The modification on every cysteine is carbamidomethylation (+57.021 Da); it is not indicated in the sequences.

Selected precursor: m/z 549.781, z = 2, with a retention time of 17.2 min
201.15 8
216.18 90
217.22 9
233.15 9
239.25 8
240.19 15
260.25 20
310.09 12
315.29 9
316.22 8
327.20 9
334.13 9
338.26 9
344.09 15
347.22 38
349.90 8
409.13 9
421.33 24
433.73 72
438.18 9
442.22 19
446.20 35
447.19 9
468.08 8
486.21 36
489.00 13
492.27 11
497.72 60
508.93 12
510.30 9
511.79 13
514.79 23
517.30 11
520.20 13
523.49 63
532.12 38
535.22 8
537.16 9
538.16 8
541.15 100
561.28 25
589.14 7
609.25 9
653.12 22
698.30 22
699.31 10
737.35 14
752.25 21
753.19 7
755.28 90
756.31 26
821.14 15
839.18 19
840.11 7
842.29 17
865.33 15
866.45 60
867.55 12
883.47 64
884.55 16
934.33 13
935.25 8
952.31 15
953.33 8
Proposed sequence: SQQGHDVSLK
Match probability: 0.99
Alternative assignments: none close
Modified residues: none
Calculated mass: 1097.5465 Da
Intensity explained: 53%
Protein's organism: Bacillus subtilis
Peak annotations: 216.18 b2 | 260.25 y2 | 327.20 b3-NH3 or b6++ | 344.09 b3 | 347.22 y3 | 349.90 y6++ | 442.22 y8++ | 446.20 y4 | 447.19 y4 M+1 | 520.20 b5-H2O | 541.15 parent-H2O++ | 561.28 y5 | 653.12 b6 | 698.30 y6 | 699.31 y6 M+1 | 737.35 y7-H2O | 752.25 b7 | 753.19 b7 M+1 | 755.28 y7 | 756.31 y7 M+1 | 839.18 b8 | 840.11 b8 M+1 | 883.47 y8 | 884.55 y8 M+1 | 934.33 b9-H2O | 935.25 b9-H2O M+1 | 952.31 b9 | 953.33 b9 M+1

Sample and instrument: The sample was taken from Bacillus subtilis subsp. subtilis NCIB 3610 = ATCC 6051 = DSM 10. Sample details: strain: NCIB 3610; material: pellicle biofilm cells; time: 32 h. The proteins had been digested by trypsin. MS2 fragmentation method: HCD. The fragment scans are low resolution (about ±0.5 m/z).